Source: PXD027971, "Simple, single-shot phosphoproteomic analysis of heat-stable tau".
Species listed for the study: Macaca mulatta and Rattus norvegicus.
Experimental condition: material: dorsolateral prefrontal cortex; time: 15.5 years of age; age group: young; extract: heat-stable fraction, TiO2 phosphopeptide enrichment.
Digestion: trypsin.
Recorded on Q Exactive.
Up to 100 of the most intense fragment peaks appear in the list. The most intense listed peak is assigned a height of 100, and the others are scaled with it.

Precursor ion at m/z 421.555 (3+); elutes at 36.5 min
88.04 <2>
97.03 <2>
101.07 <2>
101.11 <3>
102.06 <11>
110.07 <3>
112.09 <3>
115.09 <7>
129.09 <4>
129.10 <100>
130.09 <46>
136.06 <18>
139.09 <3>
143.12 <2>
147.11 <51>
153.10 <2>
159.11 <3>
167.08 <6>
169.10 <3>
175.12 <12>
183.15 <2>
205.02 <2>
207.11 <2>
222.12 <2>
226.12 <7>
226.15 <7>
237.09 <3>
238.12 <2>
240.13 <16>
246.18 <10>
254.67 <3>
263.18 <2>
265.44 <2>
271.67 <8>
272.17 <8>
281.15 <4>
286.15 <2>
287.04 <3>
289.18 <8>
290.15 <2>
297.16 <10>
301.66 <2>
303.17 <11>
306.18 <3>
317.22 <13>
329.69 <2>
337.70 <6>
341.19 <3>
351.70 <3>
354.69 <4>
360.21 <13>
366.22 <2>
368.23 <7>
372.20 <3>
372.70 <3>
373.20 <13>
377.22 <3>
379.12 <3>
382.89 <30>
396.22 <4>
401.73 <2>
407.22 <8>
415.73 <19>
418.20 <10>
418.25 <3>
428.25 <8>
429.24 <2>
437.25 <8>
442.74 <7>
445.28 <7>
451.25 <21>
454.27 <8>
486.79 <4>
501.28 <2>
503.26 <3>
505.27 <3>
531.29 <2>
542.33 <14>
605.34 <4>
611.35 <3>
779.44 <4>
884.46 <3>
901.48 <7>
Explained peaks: 147.11 -> y1 +K; 246.18 -> y2 +V; 317.22 -> y3 +A; 159.11 -> y3++; 445.28 -> y4 +Q; 542.33 -> y5 +P; 271.67 -> y5++; 503.26 -> y9++; 129.10 -> y1-H2O; 130.09 -> y1-NH3; 428.25 -> y4-NH3; 611.35 -> y6-H3PO4; 306.18 -> y6-H3PO4++; 779.44 -> y8-H3PO4; 454.27 -> y9-H3PO4++; 240.13 -> b2-H2O; 368.23 -> b3-H2O; 102.06 -> a1; 297.16 -> int(PQA); 396.22 -> int(PQAV); 101.07 -> imm(Q); 101.11 -> imm(K)
Top candidate: EKKPAS[Phospho]PQAVK, probability 99%
Elemental formula: C52H92N15O19P; Matched intensity: 50%; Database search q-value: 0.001; Measured neutral mass: 1261.643 Da